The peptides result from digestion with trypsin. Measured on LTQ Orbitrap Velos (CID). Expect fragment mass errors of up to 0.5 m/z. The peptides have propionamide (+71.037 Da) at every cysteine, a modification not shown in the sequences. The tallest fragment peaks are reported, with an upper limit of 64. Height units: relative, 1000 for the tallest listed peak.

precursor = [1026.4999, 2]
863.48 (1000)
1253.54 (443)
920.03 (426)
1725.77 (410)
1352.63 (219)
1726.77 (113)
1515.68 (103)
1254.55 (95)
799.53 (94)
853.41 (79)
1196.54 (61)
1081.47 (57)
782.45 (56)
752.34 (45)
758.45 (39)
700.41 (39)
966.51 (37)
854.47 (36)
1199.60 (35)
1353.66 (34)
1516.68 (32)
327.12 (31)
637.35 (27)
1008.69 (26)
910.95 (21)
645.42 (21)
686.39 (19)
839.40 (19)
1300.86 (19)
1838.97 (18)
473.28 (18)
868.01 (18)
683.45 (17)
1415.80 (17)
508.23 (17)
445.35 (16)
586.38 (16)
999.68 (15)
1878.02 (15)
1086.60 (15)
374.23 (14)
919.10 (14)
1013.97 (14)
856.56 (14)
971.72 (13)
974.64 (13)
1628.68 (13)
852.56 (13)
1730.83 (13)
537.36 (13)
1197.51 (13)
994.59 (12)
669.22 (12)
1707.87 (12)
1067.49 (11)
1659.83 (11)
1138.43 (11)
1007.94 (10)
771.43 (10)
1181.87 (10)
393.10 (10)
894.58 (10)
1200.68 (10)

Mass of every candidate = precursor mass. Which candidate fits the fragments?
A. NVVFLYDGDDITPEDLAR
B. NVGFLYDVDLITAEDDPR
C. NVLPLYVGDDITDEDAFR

Choice C, NVLPLYVGDDITDEDAFR. The matched b and y ions number 6 for A, 3 for B and 30 for C.

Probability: 99%
Fragment annotation: y15++ = 863.48; y11 = 1253.54; y16++ = 920.03; y15 = 1725.77; y12 = 1352.63; y15 13C = 1726.77; y13 = 1515.68; y11 13C = 1254.55; b7 = 799.53; y7 = 853.41; y10 = 1196.54; y9 = 1081.47; b7-NH3 = 782.45; y6 = 752.34; y13++ = 758.45; b6 = 700.41; y8 = 966.51; y7 13C = 854.47; b11 = 1199.60; y12 13C = 1353.66; y13 13C = 1516.68; b3 = 327.12; y5 = 637.35; y16-H2O++ = 910.95; y4 = 508.23; b10 = 1086.60; b16 = 1730.83; y10 13C = 1197.51; b15 = 1659.83; b11 13C = 1200.68